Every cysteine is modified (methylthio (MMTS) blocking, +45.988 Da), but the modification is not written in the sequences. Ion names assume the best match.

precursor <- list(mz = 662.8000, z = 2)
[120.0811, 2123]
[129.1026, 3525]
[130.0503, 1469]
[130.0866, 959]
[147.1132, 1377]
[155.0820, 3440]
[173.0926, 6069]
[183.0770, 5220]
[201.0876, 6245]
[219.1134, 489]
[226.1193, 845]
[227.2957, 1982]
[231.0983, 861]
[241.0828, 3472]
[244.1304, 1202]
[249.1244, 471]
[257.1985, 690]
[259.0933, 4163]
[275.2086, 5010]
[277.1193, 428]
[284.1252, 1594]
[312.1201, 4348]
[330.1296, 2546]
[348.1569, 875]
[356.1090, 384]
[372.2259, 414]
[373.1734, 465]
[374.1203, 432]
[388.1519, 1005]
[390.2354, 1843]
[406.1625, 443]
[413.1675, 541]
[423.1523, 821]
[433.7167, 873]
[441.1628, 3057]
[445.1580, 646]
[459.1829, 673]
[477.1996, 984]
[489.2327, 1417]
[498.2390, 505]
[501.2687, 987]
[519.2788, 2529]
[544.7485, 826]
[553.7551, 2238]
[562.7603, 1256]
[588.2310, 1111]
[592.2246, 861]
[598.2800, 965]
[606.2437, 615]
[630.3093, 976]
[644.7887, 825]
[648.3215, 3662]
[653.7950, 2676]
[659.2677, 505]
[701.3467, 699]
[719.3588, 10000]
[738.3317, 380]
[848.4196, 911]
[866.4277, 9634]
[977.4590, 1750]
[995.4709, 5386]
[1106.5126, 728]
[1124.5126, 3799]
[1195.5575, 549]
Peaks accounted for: 147.1132 (y1+), 275.2086 (y2+), 390.2354 (y3+), 519.2788 (y4+), 648.3215 (y5+), 719.3588 (y6+), 866.4277 (y7+), 433.7167 (y7++), 995.4709 (y8+), 498.2390 (y8++), 1124.5126 (y9+), 562.7603 (y9++), 1195.5575 (y10+), 598.2800 (y10++), 201.0876 (b2+), 330.1296 (b3+), 606.2437 (b5+), 129.1026 (y1-H2O+), 130.0866 (y1-NH3+), 257.1985 (y2-H2O+), 372.2259 (y3-H2O+), 501.2687 (y4-H2O+), 630.3093 (y5-H2O+), 701.3467 (y6-H2O+), 848.4196 (y7-H2O+), 977.4590 (y8-H2O+), 489.2327 (y8-H2O++), 1106.5126 (y9-H2O+), 553.7551 (y9-H2O++), 183.0770 (b2-H2O+), 312.1201 (b3-H2O+), 441.1628 (b4-H2O+), 588.2310 (b5-H2O+), 659.2677 (b6-H2O+), 173.0926 (a2+), 653.7950 (p-H2O++), 219.1134 (internal FA), 231.0983 (internal EE-CO), 241.0828 (internal EE-H2O), 244.1304 (internal DK), 249.1244 (internal EF-CO), 259.0933 (internal EE), 277.1193 (internal EF), 348.1569 (internal EFA), 356.1090 (internal EED-H2O), 373.1734 (internal EDK), 374.1203 (internal EED), 388.1519 (internal EEF-H2O), 406.1625 (internal EEF), 445.1580 (internal AEED), 477.1996 (internal AEEF), 120.0811 (imm(F))
Suggested sequence: EAEEFAEEDKK (confidence 0.99)
Modifications: none; Molecular formula: C56H85N13O24; Calculated mass: 1323.5830 Da; Precursor error: +1.8 ppm; Cleavages seen: 10 of 10; Measured neutral mass: 1323.585 Da; Order not fixed by the main ion series: none

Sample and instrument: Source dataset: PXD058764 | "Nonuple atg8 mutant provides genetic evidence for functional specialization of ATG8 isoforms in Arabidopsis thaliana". The sample material stems from Arabidopsis thaliana. Sample conditions: strain: Col-0; material: seedlings, 7-day-old; extract: streptavidin pull-down of biotinylated proteins, on-bead trypsin digest. The peptides result from digestion with trypsin. Measured on Orbitrap Exploris 480 (HCD).